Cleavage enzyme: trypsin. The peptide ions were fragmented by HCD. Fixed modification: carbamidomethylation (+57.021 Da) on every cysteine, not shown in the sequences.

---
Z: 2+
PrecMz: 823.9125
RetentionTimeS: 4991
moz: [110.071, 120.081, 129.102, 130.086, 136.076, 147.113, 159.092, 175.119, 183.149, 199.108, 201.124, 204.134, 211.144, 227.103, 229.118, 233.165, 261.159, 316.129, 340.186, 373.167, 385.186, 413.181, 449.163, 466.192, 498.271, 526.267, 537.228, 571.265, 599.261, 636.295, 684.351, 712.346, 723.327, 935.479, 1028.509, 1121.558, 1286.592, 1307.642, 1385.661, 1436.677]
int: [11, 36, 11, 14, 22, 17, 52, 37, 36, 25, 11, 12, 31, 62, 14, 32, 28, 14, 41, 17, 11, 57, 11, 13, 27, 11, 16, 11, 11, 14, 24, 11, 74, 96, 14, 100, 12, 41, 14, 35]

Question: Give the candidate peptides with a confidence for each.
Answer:
#1 LPEWWLVSVACMR - 99%

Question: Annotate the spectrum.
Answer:
159.09 → W immonium
175.12 → y1
183.15 → a2
199.11 → internal-PE-CO
211.14 → b2
227.10 → internal-PE
316.13 → internal-EW
340.19 → b3
373.17 → internal-WW
413.18 → internal-PEW
449.16 → y3-NH3
466.19 → y3
498.27 → a4
526.27 → b4
537.23 → y4
599.26 → internal-PEWW
636.30 → y5
684.35 → a5
712.35 → b5
723.33 → y6
935.48 → y8
1121.56 → y9
1307.64 → y10
1436.68 → y11